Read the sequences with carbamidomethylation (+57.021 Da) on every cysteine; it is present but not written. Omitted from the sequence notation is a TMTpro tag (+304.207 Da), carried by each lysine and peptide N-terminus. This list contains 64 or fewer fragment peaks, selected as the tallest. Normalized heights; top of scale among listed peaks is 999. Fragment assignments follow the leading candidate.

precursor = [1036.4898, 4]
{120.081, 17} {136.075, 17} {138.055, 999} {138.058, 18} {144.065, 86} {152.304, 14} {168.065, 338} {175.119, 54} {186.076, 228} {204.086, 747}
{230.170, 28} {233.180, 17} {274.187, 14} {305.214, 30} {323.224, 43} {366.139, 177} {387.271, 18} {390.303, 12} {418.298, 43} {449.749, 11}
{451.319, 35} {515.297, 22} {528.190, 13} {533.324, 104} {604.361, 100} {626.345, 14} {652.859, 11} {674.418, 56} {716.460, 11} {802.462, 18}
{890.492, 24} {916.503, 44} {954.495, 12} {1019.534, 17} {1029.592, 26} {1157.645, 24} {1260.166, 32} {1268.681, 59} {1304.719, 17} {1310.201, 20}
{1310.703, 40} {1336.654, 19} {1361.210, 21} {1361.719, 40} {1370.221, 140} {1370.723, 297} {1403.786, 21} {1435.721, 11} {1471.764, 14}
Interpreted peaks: 120.081 -> Imm-F; 138.055 -> ox HexNAc fragment; 144.065 -> ox HexNAc fragment; 168.065 -> ox HexNAc-2H2O; 175.119 -> y1; 186.076 -> ox HexNAc-H2O; 204.086 -> ox HexNAc; 274.187 -> y2; 305.214 -> whole tag; 366.139 -> ox HexHexNAc; 387.271 -> y3; 390.303 -> a1; 418.298 -> b1; 528.190 -> ox Hex2HexNAc; 533.324 -> b2; 604.361 -> b3; 674.418 -> y6; 802.462 -> b5; 890.492 -> y8; 916.503 -> b6; 1019.534 -> y9; 1029.592 -> b7; 1157.645 -> b8; 1268.681 -> Y0²⁺; 1304.719 -> b9; 1370.221 -> Y1²⁺; 1370.723 -> Y1²⁺ iso1; 1403.786 -> b10; 1471.764 -> Y2²⁺
Rank 1: LDAPTNLQFVNETDSTVLVR, glycosylated (about 1607 Da of glycan, composition uncertain) (prob. 0.90)
Measured neutral mass: 4141.930 Da

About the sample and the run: This one is from Homo sapiens. The protein sample was treated with trypsin for digestion. The spectra come from Orbitrap Exploris 480, and fragmentation was by HCD.